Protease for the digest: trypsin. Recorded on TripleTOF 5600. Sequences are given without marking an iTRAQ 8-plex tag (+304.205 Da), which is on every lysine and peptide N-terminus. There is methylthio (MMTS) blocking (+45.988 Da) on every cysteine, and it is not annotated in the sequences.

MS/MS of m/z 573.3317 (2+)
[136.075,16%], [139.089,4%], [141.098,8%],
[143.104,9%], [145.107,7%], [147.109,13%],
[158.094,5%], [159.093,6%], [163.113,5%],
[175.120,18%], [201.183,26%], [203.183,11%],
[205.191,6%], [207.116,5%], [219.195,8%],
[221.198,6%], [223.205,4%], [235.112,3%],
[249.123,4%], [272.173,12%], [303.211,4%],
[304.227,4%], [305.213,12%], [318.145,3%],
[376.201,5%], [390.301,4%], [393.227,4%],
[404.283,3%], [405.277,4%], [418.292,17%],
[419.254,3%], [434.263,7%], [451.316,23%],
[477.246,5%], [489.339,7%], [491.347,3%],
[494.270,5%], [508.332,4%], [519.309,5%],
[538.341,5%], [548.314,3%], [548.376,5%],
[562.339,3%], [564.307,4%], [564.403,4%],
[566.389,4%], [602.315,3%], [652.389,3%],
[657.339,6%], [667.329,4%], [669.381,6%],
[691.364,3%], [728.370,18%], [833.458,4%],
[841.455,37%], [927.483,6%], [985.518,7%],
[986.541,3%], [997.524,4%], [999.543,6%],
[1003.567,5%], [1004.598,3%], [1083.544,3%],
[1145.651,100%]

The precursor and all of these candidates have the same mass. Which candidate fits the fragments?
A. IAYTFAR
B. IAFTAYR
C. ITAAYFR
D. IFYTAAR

Candidate A.

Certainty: 0.95
Peak labels: 136.08 is Y immonium, 158.09 is y1-NH3, 175.12 is y1, 305.21 is intact tag, 376.20 is y3-NH3, 390.30 is a1, 393.23 is y3, 418.29 is b1, 477.25 is y4-NH3, 489.34 is b2, 494.27 is y4, 652.39 is b3, 657.34 is y5, 728.37 is y6